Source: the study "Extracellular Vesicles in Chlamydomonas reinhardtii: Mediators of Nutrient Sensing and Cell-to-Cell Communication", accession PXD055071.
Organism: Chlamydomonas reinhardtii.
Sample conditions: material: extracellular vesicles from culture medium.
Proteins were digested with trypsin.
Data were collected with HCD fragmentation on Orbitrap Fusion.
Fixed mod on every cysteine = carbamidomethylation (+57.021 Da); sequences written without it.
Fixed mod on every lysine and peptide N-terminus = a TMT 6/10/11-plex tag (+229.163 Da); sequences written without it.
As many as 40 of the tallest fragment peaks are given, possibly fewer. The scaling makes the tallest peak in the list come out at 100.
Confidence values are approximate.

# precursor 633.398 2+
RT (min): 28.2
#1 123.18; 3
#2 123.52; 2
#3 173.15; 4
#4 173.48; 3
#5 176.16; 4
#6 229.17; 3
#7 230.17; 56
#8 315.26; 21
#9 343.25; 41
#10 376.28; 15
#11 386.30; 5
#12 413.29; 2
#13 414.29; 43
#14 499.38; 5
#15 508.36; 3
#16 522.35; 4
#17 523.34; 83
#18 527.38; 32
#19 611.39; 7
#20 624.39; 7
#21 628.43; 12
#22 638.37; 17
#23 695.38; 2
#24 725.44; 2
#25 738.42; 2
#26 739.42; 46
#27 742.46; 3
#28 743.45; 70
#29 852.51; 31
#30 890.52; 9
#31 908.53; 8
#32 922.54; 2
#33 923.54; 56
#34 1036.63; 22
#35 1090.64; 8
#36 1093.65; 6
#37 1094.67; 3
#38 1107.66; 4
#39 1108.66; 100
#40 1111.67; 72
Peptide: LAITDFK (99%)
PTMs: only the fixed ones; Calculated monoisotopic mass: 1264.7797 Da; Intensity explained: 67%; Observed mass: 1264.781 Da
Peak annotations:
  230.17 whole tag
  315.26 a1
  343.25 b1
  376.28 y1
  386.30 a2
  414.29 b2
  499.38 a3
  523.34 y2
  527.38 b3
  624.39 parent-H2O^2
  628.43 b4
  638.37 y3
  725.44 b5-H2O
  739.42 y4
  743.45 b5
  852.51 y5
  890.52 b6
  923.54 y6